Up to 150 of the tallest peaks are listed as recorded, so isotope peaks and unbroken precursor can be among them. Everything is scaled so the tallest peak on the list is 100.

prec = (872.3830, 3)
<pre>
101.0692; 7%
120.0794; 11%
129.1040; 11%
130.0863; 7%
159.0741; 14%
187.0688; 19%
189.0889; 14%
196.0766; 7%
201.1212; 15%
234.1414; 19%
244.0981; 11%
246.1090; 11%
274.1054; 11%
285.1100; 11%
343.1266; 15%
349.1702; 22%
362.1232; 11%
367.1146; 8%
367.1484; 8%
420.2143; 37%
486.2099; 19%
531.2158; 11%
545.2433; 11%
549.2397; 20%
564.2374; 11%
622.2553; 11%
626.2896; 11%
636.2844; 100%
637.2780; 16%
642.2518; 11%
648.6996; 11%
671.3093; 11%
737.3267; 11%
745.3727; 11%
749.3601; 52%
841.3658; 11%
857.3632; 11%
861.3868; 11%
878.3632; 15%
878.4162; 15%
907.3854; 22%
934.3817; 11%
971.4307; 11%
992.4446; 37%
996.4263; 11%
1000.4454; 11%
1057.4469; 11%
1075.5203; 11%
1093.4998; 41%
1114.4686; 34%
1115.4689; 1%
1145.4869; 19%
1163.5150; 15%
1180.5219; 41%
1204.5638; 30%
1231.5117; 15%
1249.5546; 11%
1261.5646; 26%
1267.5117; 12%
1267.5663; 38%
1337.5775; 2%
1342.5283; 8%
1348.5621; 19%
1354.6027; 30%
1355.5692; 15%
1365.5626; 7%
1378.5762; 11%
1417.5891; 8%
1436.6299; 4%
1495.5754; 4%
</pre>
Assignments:
120.0794,imm F
130.0863,y1-NH3
159.0741,a2
187.0688,b2
189.0889,int ST
201.1212,int SL
234.1414,y2
246.1090,a3
274.1054,b3
343.1266,b4-H2O
349.1702,y3
420.2143,y4
486.2099,int HSNF
636.2844,y6
671.3093,b7-H2O
749.3601,y7
861.3868,y8-NH3
878.4162,y8
992.4446,y9
1000.4454,b10
1093.4998,y10
1114.4686,b11
1115.4689,b11 13C
1163.5150,y11-NH3
1180.5219,y11
1249.5546,y12-H2O
1261.5646,b12
1267.5663,y12
1337.5775,y13-NH3
1348.5621,b13
1354.6027,y13
1417.5891,b14-H2O
Best match: DASSQSLSHSNFSSSTNELSEADSK
Chance of being right: 99%
Next best: none close
PTMs: none
Formula: C104H163N31O48
Monoisotopic mass: 2614.1267 Da
Error: +0.2 ppm
Share of listed intensity explained: 61%
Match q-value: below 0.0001
Order not shown by the fragments: D1-A2, S4-S10, S20-E21, S24-K25

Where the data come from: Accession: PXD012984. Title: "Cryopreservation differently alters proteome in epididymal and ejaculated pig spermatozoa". Species: Sus scrofa domesticus. Recorded for this sample: material: spermatozoa. The peptides result from digestion with trypsin. Spectra were acquired on TripleTOF 5600.